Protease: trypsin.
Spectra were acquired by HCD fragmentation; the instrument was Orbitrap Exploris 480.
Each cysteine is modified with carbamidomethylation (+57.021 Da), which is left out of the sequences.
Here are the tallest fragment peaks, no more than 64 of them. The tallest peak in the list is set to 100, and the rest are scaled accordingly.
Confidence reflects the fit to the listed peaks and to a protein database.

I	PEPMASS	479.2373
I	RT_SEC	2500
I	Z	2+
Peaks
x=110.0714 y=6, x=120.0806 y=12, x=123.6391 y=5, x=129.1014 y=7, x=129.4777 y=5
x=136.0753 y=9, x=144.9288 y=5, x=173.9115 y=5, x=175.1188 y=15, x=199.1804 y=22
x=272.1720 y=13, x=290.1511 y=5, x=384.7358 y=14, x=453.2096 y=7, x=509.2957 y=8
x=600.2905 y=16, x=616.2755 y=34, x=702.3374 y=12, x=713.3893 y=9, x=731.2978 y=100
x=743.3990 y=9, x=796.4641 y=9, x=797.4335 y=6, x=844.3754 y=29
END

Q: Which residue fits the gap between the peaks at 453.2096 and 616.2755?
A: The residue mass of tyrosine (Y) is 163.0633, which matches the gap of 163.0659.

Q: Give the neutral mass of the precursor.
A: Mass (neutral) 956.460 Da, computed as (m/z − 1.00728) × 2.

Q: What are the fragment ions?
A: [(175.1188, "y(1)"), (290.1511, "y(2)"), (453.2096, "y(3)"), (616.2755, "y(4)"), (731.2978, "y(5)"), (844.3754, "y(6)"), (199.1804, "a(2)"), (136.0753, "immonium Y")]

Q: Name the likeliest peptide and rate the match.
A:
1. LLDYYDR (confidence 0.99)

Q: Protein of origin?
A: Acyl-CoA synthetase family member 3 (Acsf3, D3ZUX7), residues 383 to 389.

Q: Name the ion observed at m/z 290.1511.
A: Assignment for m/z 290.1511: y(2), i.e. the last 2 residues (DR), charge 1+.

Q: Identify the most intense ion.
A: m/z 731.2978 is y(5): the last 5 residues (DYYDR), charge 1+.

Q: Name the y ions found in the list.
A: y1, y2, y3, y4, y5 and y6.